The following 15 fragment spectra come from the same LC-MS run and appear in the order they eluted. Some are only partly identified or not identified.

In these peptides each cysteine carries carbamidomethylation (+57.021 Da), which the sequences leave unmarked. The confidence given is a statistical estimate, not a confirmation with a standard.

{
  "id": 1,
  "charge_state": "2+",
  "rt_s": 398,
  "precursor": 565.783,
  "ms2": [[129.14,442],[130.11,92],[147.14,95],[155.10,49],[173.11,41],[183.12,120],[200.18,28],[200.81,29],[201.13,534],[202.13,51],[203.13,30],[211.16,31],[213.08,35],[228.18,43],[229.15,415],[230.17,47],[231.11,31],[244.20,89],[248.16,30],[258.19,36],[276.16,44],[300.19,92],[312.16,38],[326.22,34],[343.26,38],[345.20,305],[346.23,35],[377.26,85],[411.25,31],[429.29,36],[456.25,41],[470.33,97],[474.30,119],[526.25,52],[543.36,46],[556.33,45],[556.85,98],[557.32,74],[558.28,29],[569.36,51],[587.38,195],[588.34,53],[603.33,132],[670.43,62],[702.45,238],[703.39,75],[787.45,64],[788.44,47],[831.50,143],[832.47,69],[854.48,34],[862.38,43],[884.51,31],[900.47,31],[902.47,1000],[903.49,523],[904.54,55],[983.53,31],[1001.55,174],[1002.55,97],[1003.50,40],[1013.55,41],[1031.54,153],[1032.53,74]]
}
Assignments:
- y1-H2O, 129.14
- y1, 147.14
- a2, 201.13
- b2-H2O, 211.16
- b2, 229.15
- y2, 248.16
- b3, 300.19
- y3, 345.20
- b4-H2O, 411.25
- b4, 429.29
- y4-H2O, 456.25
- y4, 474.30
- prec-H2O(2+), 556.85
- y5, 603.33
- y6, 702.45
- y6 M+1, 703.39
- y7, 831.50
- y7 M+1, 832.47
- y8-H2O, 884.51
- y8, 902.47
- y8 M+1, 903.49
- y9-H2O, 1013.55
- y9, 1031.54
- y9 M+1, 1032.53
Suggested sequence: VEAEVEEPTK (prob. 0.99)
Backbone bonds with an ion: 9 of 9
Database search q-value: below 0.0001
Residues the ladder does not order: none

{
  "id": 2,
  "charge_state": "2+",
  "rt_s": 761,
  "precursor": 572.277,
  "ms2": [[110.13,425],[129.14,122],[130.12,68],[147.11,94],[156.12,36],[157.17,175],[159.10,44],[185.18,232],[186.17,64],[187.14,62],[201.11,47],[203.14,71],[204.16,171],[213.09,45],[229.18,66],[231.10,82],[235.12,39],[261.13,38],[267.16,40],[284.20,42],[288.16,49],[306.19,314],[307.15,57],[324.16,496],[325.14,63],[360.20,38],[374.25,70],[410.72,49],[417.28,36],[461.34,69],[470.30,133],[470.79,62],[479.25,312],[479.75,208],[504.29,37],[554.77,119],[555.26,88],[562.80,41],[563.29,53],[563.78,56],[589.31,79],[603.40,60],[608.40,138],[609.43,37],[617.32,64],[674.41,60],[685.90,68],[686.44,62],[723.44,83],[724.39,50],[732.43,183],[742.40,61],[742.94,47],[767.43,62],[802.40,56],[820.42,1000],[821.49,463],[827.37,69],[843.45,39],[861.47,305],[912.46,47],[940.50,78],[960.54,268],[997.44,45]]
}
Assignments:
- immonium H, 110.13
- y1-H2O, 129.14
- y1, 147.11
- a2, 159.10
- y2, 204.16
- y5(2+), 231.10
- b3-H2O, 306.19
- b3, 324.16
- y4, 374.25
- y8(2+), 410.72
- y5, 461.34
- y9-H2O(2+), 470.30
- y9(2+), 479.25
- prec-H2O(2+), 563.29
- y6, 608.40
- y6 M+1, 609.43
- y7, 723.44
- y7 M+1, 724.39
- y8-H2O, 802.40
- y8, 820.42
- y8 M+1, 821.49
- b8, 827.37
- a9, 912.46
- b10, 997.44
Suggested sequence: GEHPDFSGLGK (prob. 0.99)
Backbone bonds with an ion: 9 of 10
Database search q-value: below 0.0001
Residues the ladder does not order: G1-E2

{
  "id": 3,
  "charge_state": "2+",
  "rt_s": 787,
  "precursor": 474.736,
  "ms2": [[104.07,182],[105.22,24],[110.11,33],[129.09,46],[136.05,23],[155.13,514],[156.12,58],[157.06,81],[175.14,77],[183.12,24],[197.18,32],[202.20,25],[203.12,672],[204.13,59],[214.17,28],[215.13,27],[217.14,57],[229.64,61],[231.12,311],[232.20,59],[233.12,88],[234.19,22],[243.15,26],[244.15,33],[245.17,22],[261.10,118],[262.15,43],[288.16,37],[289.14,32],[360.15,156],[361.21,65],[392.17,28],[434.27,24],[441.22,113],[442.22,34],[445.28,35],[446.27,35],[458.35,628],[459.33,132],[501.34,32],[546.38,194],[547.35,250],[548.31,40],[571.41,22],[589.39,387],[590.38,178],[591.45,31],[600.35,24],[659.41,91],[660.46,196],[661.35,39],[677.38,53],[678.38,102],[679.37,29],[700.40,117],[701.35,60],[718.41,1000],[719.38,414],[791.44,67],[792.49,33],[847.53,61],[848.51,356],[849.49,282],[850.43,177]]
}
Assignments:
- immonium M, 104.07
- y1-H2O, 157.06
- y1, 175.14
- a2, 203.12
- y4(2+), 229.64
- b2, 231.12
- y2-H2O, 244.15
- y2, 262.15
- b3, 360.15
- y4-NH3, 441.22
- y4-NH3 M+1, 442.22
- y4, 458.35
- y4 M+1, 459.33
- y5-H2O, 571.41
- y5, 589.39
- y5 M+1, 590.38
- a6, 659.41
- y6-H2O, 700.40
- y6, 718.41
- y6 M+1, 719.38
- y7, 849.49
- y7 M+1, 850.43
Suggested sequence: VMEMPVSR (prob. 0.99)
Backbone bonds with an ion: 6 of 7
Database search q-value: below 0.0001
Residues the ladder does not order: P5-V6

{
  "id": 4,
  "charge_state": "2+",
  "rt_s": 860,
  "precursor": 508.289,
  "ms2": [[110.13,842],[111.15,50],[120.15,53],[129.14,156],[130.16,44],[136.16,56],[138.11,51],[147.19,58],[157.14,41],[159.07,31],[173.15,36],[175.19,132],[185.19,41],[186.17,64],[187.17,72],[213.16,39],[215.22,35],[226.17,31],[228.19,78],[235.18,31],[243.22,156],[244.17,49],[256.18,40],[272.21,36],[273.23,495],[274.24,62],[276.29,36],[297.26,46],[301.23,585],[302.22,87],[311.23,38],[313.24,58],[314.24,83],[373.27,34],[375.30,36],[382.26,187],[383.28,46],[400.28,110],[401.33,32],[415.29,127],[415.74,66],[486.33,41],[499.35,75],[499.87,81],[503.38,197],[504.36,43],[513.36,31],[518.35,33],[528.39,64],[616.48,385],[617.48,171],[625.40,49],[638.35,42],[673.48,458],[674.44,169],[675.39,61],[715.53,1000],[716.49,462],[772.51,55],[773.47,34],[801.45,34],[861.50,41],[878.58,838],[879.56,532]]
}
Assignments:
- immonium Y, 136.16
- y1-H2O, 157.14
- y1, 175.19
- y4-H2O(2+), 243.22
- a2, 273.23
- b2, 301.23
- y3, 375.30
- b3-H2O, 382.26
- b3, 400.28
- b3 M+1, 401.33
- y4-NH3, 486.33
- prec-H2O(2+), 499.35
- y4, 503.38
- y4 M+1, 504.36
- b4, 513.36
- y5, 616.48
- y5 M+1, 617.48
- y6, 715.53
- y6 M+1, 716.49
- y7, 878.58
- y7 M+1, 879.56
Suggested sequence: HYVLQSLR (prob. 0.99)
Backbone bonds with an ion: 6 of 7
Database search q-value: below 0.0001
Residues the ladder does not order: S6-L7

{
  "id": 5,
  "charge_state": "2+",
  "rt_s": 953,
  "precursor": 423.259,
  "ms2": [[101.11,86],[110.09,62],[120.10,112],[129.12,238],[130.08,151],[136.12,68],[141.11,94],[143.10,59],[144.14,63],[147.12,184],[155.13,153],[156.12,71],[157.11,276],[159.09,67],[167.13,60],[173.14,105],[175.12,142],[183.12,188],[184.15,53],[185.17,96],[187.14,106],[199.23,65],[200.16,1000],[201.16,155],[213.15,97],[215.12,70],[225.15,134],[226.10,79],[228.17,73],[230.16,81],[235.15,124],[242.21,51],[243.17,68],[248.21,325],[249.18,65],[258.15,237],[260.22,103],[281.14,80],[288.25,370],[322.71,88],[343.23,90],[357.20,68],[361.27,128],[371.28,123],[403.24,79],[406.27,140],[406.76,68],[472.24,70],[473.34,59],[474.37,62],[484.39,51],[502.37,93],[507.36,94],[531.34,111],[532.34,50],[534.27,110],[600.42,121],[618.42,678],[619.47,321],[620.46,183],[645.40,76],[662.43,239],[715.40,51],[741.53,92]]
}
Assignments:
- y1-H2O, 129.12
- y1, 147.12
- a2, 200.16
- b2, 228.17
- y2-H2O, 230.16
- y2, 248.21
- y3-H2O, 343.23
- y3, 361.27
- y4, 474.37
- y5, 531.34
- y5 M+1, 532.34
- y6-H2O, 600.42
- y6, 618.42
- y6 M+1, 619.47
Suggested sequence: NISGLITK (prob. 0.99)
Backbone bonds with an ion: 6 of 7
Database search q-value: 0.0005
Residues the ladder does not order: N1-I2

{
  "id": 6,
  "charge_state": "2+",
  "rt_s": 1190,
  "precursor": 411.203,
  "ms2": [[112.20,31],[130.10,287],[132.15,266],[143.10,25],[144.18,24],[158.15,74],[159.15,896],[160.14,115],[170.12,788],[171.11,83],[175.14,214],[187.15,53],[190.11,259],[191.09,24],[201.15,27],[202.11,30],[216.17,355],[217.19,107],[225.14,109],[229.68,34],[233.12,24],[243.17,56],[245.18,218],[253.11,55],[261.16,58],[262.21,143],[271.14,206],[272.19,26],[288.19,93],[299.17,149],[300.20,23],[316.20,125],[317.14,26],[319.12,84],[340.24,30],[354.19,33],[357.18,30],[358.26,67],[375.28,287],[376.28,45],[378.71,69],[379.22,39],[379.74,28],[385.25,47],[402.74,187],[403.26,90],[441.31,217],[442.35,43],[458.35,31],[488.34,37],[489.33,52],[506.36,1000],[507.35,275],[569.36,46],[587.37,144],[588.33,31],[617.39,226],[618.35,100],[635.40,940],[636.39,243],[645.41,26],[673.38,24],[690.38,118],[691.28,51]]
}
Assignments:
- y1-NH3, 130.10
- y2-NH3, 187.15
- a3, 288.19
- b3, 316.20
- b4-H2O, 385.25
- b4, 403.26
- y5-H2O, 488.34
- y5-NH3, 489.33
- y5, 506.36
- y5 M+1, 507.35
Suggested sequence: EEGSSKGK (prob. 0.50) / EGESSKGK (prob. 0.10)

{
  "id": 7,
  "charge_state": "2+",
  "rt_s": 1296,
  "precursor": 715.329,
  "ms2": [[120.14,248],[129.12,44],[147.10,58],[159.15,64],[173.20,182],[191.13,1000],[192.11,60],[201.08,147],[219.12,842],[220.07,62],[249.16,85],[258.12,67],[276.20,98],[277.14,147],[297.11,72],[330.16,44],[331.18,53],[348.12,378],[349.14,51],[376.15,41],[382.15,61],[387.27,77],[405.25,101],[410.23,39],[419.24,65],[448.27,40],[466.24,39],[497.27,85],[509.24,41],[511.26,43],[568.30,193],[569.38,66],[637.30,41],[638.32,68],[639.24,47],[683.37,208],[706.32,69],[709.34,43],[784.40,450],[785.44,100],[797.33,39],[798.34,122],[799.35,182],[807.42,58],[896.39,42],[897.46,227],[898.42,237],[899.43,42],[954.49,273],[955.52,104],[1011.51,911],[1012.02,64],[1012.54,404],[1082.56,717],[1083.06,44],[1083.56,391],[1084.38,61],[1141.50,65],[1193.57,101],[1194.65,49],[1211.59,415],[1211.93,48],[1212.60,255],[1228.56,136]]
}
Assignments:
- immonium F, 120.14
- y1-H2O, 129.12
- y1, 147.10
- a2, 191.13
- b2-H2O, 201.08
- b2, 219.12
- y2-H2O, 258.12
- y2, 276.20
- b3-H2O, 330.16
- b3-NH3, 331.18
- b3, 348.12
- y3-H2O, 387.27
- y3, 405.25
- b4, 419.24
- a5, 448.27
- y9-H2O(2+), 497.27
- y4, 568.30
- y4 M+1, 569.38
- y5, 683.37
- prec-H2O(2+), 706.32
- y6, 784.40
- y6 M+1, 785.44
- y7, 897.46
- y8, 954.49
- y8 M+1, 955.52
- y9, 1011.51
- y10, 1082.56
- y11-H2O, 1193.57
- y11, 1211.59
Suggested sequence: AFEAGGLTDYEEK (prob. 0.99)
Backbone bonds with an ion: 11 of 12
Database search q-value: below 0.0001
Residues the ladder does not order: A1-F2

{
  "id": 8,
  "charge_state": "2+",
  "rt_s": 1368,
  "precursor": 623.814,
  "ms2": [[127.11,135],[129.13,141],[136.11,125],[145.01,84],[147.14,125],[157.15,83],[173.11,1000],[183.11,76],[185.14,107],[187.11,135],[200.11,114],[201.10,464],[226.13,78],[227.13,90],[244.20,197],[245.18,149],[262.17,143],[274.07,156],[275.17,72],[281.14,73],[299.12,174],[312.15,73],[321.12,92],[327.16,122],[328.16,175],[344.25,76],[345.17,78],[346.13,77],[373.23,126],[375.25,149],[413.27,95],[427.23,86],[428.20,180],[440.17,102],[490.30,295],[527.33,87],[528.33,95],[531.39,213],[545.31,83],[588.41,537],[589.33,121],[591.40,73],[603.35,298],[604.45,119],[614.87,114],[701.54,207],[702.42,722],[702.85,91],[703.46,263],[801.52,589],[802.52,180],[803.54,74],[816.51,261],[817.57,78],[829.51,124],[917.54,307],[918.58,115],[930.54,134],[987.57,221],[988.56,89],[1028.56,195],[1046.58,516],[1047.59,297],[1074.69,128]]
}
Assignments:
- y1-H2O, 129.13
- a2, 145.01
- y1, 147.14
- b2, 173.11
- y2-H2O, 244.20
- y2, 262.17
- b4-H2O, 299.12
- y3, 375.25
- b5-H2O, 428.20
- y4, 490.30
- b6-H2O, 527.33
- b6, 545.31
- y5, 603.35
- y5 M+1, 604.45
- prec-H2O(2+), 614.87
- y6, 702.42
- y7, 801.52
- y7 M+1, 802.52
- y8, 930.54
- y9, 987.57
- y9 M+1, 988.56
- y10, 1074.69
Suggested sequence: GDSGEVVIDLDK (prob. 0.99)
Backbone bonds with an ion: 10 of 11
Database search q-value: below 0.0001
Residues the ladder does not order: G1-D2

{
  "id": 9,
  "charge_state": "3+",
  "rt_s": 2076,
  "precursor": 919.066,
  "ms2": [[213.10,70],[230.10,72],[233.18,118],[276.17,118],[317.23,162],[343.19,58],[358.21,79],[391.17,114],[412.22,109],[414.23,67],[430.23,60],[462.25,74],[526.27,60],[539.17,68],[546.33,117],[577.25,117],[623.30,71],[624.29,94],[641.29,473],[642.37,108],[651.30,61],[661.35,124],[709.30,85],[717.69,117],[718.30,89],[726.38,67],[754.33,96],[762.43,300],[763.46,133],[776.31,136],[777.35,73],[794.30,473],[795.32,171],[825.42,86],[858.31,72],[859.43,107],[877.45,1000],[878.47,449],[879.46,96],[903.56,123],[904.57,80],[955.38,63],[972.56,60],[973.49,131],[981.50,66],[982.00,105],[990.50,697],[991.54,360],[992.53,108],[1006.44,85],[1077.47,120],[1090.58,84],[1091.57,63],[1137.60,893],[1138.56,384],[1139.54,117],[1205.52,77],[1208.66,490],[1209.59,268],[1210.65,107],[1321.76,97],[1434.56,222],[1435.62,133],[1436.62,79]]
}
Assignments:
- b2, 276.17
- y3, 317.23
- b3, 391.17
- y4-H2O, 414.23
- b4, 462.25
- y5, 546.33
- b5, 577.25
- b12-H2O(2+), 651.30
- y6, 661.35
- b13(2+), 717.69
- y7, 762.43
- y7 M+1, 763.46
- b7-H2O or y14(2+), 776.31
- b7, 794.30
- b7 M+1, 795.32
- y8-H2O, 859.43
- y8, 877.45
- y8 M+1, 878.47
- y9-NH3, 973.49
- y18(2+), 981.50
- y9, 990.50
- y9 M+1, 991.54
- b9, 1006.44
- b10, 1077.47
- y10, 1137.60
- y10 M+1, 1138.56
- b11, 1205.52
- y11, 1208.66
- y11 M+1, 1209.59
- y12, 1321.76
- b13, 1434.56
- b13 M+1, 1435.62
Suggested sequence: FQDADGCPDAQNDLAFIDTDNDGIK (prob. 0.99)
Backbone bonds with an ion: 17 of 24
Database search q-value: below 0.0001
Residues the ladder does not order: F1-Q2, G6-C7, P8-D9, N12-D13, N21-D22, G23-K25

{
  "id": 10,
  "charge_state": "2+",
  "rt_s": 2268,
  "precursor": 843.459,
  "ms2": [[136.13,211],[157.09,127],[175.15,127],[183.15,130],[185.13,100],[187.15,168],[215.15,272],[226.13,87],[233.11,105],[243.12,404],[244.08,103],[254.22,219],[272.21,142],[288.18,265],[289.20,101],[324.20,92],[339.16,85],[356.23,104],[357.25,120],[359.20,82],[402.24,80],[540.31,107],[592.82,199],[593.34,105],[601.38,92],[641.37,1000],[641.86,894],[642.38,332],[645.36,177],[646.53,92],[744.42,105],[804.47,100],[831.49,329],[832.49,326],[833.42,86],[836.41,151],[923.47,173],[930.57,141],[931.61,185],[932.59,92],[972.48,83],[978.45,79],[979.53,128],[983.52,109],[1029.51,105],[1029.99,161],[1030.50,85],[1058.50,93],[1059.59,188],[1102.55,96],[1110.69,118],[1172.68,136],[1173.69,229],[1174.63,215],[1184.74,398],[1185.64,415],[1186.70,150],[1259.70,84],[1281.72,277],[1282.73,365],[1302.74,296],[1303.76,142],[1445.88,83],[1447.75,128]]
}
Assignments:
- y1-H2O, 157.09
- y1, 175.15
- b2-H2O, 183.15
- b3-H2O, 254.22
- b3, 272.21
- y2, 288.18
- a4, 357.25
- y5, 645.36
- y5 M+1, 646.53
- y6, 744.42
- y7, 831.49
- y8, 930.57
- y9, 1058.50
- y10, 1172.68
Suggested sequence: ISALENQVSVIEDIR (prob. 0.90)
Backbone bonds with an ion: 9 of 14
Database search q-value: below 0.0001
Residues the ladder does not order: I1-A3, L4-E5, I11-D13

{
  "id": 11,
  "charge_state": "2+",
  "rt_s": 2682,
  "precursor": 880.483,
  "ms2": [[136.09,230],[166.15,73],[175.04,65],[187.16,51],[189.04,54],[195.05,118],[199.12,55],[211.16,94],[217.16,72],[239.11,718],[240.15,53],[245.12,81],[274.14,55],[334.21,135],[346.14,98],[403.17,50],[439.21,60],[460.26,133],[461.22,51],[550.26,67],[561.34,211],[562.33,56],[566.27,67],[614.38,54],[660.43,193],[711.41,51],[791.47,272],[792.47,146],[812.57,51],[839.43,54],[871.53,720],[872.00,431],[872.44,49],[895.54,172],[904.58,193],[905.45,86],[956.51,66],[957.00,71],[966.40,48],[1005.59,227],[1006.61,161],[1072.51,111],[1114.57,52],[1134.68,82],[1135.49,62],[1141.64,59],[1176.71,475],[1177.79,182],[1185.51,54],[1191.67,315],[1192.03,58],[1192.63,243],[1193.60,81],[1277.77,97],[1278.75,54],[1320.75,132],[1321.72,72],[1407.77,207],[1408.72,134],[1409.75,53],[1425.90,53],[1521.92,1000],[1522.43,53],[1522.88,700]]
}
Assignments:
- immonium Y, 136.09
- y1, 175.04
- a2, 211.16
- b2, 239.11
- b5-H2O, 566.27
- prec-H2O(2+), 871.53
- y7, 895.54
- y10, 1176.71
- y10 M+1, 1177.79
- y11, 1277.77
- y11 M+1, 1278.75
- y12-NH3, 1407.77
- y12-NH3 M+1, 1408.72
- y13, 1521.92
Suggested sequence: HTPFTPALPLLYAYR (prob. 0.90)
Backbone bonds with an ion: 5 of 14
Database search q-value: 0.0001
Residues the ladder does not order: H1-T2, P3-F4, P6-L8, P9-Y14

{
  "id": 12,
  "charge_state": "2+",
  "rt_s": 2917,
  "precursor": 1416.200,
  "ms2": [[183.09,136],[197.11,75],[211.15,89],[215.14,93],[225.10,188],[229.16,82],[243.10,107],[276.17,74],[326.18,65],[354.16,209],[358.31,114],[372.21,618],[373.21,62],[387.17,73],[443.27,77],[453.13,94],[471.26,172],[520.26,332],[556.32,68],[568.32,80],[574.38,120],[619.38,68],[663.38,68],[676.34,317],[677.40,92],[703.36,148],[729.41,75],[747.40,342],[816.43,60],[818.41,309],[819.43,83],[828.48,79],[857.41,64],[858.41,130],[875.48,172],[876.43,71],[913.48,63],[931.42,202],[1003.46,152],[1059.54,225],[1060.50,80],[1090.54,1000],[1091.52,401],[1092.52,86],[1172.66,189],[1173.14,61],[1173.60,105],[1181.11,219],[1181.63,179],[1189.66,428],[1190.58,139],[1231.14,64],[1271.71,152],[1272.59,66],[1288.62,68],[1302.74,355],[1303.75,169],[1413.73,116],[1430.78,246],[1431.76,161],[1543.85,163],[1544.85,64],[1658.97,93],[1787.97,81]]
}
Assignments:
- a2, 215.14
- b2-H2O, 225.10
- b2, 243.10
- y2, 276.17
- b3-H2O, 354.16
- b3, 372.21
- b3 M+1, 373.21
- y3-H2O, 387.17
- a4, 443.27
- b4-H2O, 453.13
- b4, 471.26
- y4, 520.26
- b5, 568.32
- y5, 619.38
- b6-H2O, 663.38
- y6, 676.34
- y6 M+1, 677.40
- y7-H2O, 729.41
- y7, 747.40
- b7, 828.48
- y8-H2O, 857.41
- y8-NH3, 858.41
- y8, 875.48
- y8 M+1, 876.43
- y9, 1003.46
- y10, 1090.54
- y10 M+1, 1091.52
- b10, 1173.60
- y21(2+), 1181.11
- y11, 1189.66
- y11 M+1, 1190.58
- b11, 1288.62
- y12, 1302.74
- y12 M+1, 1303.75
- y13-NH3, 1413.73
- y13, 1430.78
- y13 M+1, 1431.76
- y14, 1543.85
- y14 M+1, 1544.85
- y15, 1658.97
- y16, 1787.97
Suggested sequence: ELEVPIFSEEDIQLVSQQAGVDEEK (prob. 0.99)
Backbone bonds with an ion: 19 of 24
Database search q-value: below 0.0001
Residues the ladder does not order: E1-L2, I6-F7, S8-E9, D22-E23, E24-K25

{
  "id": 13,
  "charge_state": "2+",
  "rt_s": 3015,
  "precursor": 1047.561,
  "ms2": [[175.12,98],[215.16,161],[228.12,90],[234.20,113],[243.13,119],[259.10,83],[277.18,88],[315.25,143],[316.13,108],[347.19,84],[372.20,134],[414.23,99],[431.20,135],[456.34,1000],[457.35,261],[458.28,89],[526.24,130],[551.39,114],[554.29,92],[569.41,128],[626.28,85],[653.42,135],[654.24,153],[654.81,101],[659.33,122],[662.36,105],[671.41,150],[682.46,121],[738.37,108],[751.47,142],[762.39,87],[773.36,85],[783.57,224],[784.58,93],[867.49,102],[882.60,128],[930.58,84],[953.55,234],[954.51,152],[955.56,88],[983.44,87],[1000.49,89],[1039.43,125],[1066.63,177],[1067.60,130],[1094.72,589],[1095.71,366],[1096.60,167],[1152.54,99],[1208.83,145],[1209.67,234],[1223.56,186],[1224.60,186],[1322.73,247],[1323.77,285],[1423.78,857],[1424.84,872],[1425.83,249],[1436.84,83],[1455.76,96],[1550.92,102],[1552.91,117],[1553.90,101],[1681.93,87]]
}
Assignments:
- y2, 234.20
- y3, 347.19
- b4, 414.23
- y5, 551.39
- b6-H2O, 653.42
- b6, 671.41
- y7, 751.47
- y9, 953.55
- y9 M+1, 954.51
- y10, 1066.63
- y10 M+1, 1067.60
- y13, 1423.78
- y13 M+1, 1424.84
- y14, 1552.91
- y14 M+1, 1553.90
Suggested sequence: VSINQEPFLISDTVGFISK (prob. 0.99)
Backbone bonds with an ion: 9 of 18
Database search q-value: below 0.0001
Residues the ladder does not order: V1-N4, P7-L9, S11-D12, T13-V14, G15-F16, S18-K19

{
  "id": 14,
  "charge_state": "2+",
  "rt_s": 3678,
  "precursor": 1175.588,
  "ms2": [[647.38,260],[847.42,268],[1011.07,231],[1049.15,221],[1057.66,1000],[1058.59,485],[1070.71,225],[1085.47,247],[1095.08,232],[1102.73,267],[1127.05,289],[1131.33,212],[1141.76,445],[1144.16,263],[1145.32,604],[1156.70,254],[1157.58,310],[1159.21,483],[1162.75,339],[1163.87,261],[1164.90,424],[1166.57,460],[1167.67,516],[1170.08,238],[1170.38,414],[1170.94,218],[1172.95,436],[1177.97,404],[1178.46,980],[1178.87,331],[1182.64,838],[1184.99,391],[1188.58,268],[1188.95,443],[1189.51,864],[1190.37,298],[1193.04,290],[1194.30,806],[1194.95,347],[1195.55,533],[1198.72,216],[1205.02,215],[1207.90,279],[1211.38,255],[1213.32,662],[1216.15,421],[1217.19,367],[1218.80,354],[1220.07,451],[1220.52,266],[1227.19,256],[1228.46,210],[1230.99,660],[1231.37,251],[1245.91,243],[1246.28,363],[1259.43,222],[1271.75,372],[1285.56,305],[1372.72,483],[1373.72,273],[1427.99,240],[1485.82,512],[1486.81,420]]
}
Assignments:
- y6, 647.38
- b8-H2O, 847.42
- y10, 1057.66
- y10 M+1, 1058.59
- y11, 1156.70
- prec-H2O(2+), 1166.57
- y12, 1271.75
- y13, 1372.72
- y13 M+1, 1373.72
- y14, 1485.82
- y14 M+1, 1486.81
Suggested sequence: DFDSLSSIITDVPAEINSAIDK (prob. 0.90)
Backbone bonds with an ion: 6 of 21
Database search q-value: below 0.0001
Residues the ladder does not order: D1-I8, P13-I16, N17-K22

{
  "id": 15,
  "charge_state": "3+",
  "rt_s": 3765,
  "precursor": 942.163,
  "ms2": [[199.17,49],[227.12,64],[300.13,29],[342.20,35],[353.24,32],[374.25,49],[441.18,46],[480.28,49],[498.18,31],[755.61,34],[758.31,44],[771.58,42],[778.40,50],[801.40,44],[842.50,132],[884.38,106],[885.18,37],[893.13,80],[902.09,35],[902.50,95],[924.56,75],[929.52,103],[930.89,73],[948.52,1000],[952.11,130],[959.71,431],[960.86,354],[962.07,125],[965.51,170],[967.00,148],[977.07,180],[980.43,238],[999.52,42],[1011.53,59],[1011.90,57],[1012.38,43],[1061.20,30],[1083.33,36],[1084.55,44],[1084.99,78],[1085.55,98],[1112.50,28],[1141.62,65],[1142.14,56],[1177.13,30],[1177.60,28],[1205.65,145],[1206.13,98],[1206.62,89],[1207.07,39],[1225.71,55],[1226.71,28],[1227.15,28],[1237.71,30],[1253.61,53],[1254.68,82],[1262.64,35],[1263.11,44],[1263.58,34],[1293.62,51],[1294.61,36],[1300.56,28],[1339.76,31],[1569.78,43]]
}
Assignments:
- a2, 199.17
- b2, 227.12
- b3, 374.25
- y4, 480.28
- b17(2+), 930.89
- b12-H2O, 1237.71
- y11, 1293.62
- y11 M+1, 1294.61
- b24(2+), 1339.76
- y13, 1569.78
Suggested sequence: ILFLPETIGSIAYLSQNEELISDMK (prob. 0.90)
Backbone bonds with an ion: 7 of 24
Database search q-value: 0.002
Residues the ladder does not order: L4-A12, Y13-L14, S15-N17, E18-I21, S22-M24

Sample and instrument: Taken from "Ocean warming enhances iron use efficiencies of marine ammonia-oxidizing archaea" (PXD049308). Sample species: Nitrosopumilus maritimus SCM1. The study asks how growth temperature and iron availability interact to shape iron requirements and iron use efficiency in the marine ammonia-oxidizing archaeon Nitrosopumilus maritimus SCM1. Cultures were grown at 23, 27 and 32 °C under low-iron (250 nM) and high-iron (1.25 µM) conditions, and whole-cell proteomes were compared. The sample: strain: SCM1; material: whole cells; medium: trace metal clean medium with 1 mM ammonia. Enzyme: trypsin. Recorded on Orbitrap Fusion. The fragment scans are low resolution (about ±0.5 m/z).